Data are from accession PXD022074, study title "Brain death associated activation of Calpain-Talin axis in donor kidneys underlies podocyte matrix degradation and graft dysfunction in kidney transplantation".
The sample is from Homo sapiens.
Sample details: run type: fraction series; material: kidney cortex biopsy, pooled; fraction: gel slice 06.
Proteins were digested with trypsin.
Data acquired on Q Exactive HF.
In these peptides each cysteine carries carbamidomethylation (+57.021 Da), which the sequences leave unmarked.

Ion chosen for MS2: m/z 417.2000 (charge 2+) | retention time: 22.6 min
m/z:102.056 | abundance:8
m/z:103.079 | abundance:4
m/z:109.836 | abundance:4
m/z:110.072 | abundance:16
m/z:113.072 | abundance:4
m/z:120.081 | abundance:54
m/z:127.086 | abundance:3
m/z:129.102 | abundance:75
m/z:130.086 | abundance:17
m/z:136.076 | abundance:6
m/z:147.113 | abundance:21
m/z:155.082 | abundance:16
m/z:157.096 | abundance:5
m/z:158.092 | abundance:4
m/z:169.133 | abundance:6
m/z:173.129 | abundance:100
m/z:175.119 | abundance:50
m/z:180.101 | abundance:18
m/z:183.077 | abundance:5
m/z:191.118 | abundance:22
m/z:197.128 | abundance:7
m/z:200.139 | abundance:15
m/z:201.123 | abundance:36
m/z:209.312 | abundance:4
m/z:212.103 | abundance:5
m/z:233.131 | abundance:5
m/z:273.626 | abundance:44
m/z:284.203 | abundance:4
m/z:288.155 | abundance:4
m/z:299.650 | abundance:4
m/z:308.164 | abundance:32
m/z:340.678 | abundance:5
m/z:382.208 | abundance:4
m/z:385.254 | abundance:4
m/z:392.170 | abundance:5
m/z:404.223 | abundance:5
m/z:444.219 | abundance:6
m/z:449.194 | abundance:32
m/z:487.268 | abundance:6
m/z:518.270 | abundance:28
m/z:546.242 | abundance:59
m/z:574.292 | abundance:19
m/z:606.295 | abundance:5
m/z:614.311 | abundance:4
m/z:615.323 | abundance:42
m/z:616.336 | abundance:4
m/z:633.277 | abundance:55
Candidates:
1. SLSPGCGR [99%]
Theoretical neutral mass: 832.3861 Da; Mass error: -0.8 ppm; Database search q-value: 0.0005; From protein: Ubiquitin conjugation factor E4 B (UBE4B, O95155); Precursor neutral mass: 832.385 Da
Peak labels:
* 173.129 = a(2)
* 546.242 = y(5)
* 633.277 = y(6)
* 175.119 = y(1)
* 273.626 = y(5)^2+
* 201.123 = b(2)
* 449.194 = y(4)
* 155.082 = int(PG)
* 392.170 = y(3)
* 158.092 = y(1)-17
* 288.155 = b(3)
* 127.086 = int(PG-28)